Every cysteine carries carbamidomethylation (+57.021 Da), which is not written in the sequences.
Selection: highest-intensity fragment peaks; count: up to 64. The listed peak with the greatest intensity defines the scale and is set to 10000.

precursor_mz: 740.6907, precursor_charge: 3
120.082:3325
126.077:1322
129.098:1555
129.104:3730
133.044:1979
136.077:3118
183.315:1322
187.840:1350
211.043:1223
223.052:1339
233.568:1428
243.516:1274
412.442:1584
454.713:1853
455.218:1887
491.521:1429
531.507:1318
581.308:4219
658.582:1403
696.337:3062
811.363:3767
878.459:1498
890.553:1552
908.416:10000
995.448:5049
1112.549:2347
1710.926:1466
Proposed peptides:
#1 TKVEIFCYALSPDDGTTFR	0.90
Mods: only the fixed ones
Molecular formula: C99H150N24O32S
Calculated mass: 2219.0569 Da
Precursor error: -3.0 ppm
Intensity explained: 64%
Backbone bonds with an ion: 7 of 18
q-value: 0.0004
Measured neutral mass: 2219.050 Da
Residues whose order the peaks leave open: T1-C7, Y8-A9, G15-R19
Fragment assignments:
y5 581.308
y6 696.337
y7 811.363
y8 908.416
y8 2+ 454.713
y9 995.448
b7 878.459
b9 1112.549
immonium F 120.082
immonium C(cam) 133.044
immonium Y 136.077
y8 2+ isotope 455.218

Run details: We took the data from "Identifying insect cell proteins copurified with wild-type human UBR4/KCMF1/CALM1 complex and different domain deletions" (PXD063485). Sample origin: Trichoplusia ni. Sample details: strain: High Five cells; material: purified recombinant human UBR4/KCMF1/CALM1 complex with copurified insect proteins; extract: HisTrap affinity and size-exclusion purification. Protease for the digest: trypsin. Spectra from Orbitrap Exploris 480, fragmentation method HCD.